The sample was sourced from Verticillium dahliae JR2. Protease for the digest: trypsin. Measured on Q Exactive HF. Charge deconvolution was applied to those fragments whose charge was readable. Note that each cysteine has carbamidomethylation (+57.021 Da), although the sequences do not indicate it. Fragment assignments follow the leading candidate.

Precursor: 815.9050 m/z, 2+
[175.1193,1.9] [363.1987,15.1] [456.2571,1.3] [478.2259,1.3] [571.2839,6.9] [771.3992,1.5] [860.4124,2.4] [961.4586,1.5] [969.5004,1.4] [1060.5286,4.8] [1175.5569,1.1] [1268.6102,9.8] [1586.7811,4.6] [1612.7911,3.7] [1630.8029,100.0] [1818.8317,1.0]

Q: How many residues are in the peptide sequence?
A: The peptide has 15 residues.

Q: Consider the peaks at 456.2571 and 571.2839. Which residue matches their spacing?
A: The spacing comes out at 115.0268. That corresponds to aspartate (D), residue mass 115.0269.

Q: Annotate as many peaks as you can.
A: y1+ = 175.1193, y3+ = 363.1987, y4+ = 478.2259, y8+ = 860.4124, y9+ = 961.4586, y10+ = 1060.5286, y11+ = 1175.5569, b4+ = 456.2571, b5+ = 571.2839, b7+ = 771.3992, b9+ = 969.5004, b12+ = 1268.6102, parent+ = 1630.8029

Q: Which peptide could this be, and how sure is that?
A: GRIEDVTPTPSDSTR [99%]

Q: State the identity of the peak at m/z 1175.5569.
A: The ion y11+ gives the peak at m/z 1175.5569; it corresponds to the last 11 residues (DVTPTPSDSTR), charge 1+.

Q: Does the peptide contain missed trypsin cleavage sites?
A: 1, namely after R2.

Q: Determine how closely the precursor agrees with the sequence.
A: Theoretical m/z = 815.9052, thus error = -0.2 ppm.